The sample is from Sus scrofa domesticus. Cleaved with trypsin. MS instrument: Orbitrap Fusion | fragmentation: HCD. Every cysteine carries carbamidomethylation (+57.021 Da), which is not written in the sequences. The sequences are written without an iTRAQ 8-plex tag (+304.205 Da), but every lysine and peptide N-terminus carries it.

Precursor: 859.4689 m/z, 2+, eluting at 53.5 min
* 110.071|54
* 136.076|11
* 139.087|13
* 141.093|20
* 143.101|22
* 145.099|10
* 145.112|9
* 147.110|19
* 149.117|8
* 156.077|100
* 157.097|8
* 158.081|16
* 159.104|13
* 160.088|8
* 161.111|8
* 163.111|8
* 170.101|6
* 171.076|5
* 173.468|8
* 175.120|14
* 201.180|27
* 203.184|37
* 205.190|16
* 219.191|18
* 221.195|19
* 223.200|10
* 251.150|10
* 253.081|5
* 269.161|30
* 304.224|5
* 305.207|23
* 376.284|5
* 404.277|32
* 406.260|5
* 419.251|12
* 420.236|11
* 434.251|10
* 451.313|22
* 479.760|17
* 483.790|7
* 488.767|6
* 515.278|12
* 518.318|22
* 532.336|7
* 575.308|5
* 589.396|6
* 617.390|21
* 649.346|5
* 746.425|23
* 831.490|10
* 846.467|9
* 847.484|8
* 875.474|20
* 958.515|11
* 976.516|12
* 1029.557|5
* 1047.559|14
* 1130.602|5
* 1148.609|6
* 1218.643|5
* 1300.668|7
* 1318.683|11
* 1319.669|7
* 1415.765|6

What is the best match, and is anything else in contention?
1) VNVEETATSTILH, 99%

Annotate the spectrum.
110.071	imm. H
156.077	y1
251.150	y2-H2O
269.161	y2
376.284	a1
404.277	b1
518.318	b2
589.396	a3
617.390	b3
746.425	b4
847.484	a5
875.474	b5
958.515	b6-H2O
976.516	b6
1029.557	b7-H2O
1047.559	b7
1130.602	b8-H2O
1148.609	b8
1318.683	b10-H2O
1319.669	b10-NH3

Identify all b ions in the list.
b1, b2, b3, b4, b5, b6, b7 and b8.